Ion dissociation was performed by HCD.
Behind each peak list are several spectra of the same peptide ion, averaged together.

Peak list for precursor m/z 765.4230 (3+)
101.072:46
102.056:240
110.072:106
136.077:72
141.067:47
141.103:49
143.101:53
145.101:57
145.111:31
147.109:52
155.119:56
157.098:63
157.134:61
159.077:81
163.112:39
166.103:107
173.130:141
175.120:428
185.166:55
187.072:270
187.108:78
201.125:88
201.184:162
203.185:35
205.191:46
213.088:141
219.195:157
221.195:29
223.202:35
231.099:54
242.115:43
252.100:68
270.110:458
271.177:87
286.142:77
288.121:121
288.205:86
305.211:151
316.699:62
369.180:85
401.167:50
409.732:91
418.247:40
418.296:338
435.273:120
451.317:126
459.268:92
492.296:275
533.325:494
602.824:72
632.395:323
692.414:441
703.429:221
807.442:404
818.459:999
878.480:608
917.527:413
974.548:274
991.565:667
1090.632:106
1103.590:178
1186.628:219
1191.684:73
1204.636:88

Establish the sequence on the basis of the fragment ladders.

The neutral mass is 2293.247 Da for the 3+ precursor at m/z 765.4230.

y ions, from the C-terminus, starting at water plus a proton (19.018):
y1 175.120: +156.102 = R
y2 288.205: +113.085 = L/I
y3 435.273: +147.068 = F
y4 492.296: +57.023 = G
y6 692.414: +200.118 = possibly L/I + S, or T + V (order not shown)
y7 807.442: +115.028 = D
y8 878.480: +71.038 = A
y9 991.565: +113.085 = L/I
y10 1090.632: +99.067 = V
y11 1191.684: +101.052 = T
Delta (MH+ - last y): 1102.57 = a stretch that the mass alone does not identify

b series, read from the N-terminus, starting from a proton (1.007):
b1 418.296: +417.289 = L/I with the terminal +304.21
b2 533.325: +115.029 = D
b3 632.395: +99.070 = V
b4 703.429: +71.034 = A
b5 818.459: +115.030 = D
b6 917.527: +99.068 = V
b7 974.548: +57.021 = G
b8 1103.590: +129.042 = E
b9 1204.636: +101.046 = T

Combined: [+304.2054]-LDVADVGETVLAD{200.118}GFLR. These steps give only the mass of each gap. Read L as L or I.

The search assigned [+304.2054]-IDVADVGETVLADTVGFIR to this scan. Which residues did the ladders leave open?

- TV: calculated 200.116, observed 200.118
The peptide's calculated mass is 2293.247 Da.

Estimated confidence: 99%
What each peak is: b5 (818.46), y9 (991.57), y8 (878.48), b2 (533.33), GET-H2O internal (270.11), y6 (692.41), y1 (175.12), b6 (917.53), y7 (807.44), b1 (418.30), b3 (632.40), y4 (492.30), b7 (974.55), AD internal (187.07), immonium E (102.06), b4 (703.43), b9-H2O (1186.63), b8 (1103.59), whole tag (305.21), TV-CO internal (173.13), ET-H2O internal (213.09), GET internal (288.12), y3 (435.27), y10 (1090.63), b9 (1204.64), TV internal (201.13), y2-NH3 (271.18), y2 (288.21), AD-CO internal (159.08), DVA internal (286.14), y11 (1191.68), VG internal (157.10), ET internal (231.10), DVAD internal (401.17), y3-NH3 (418.25)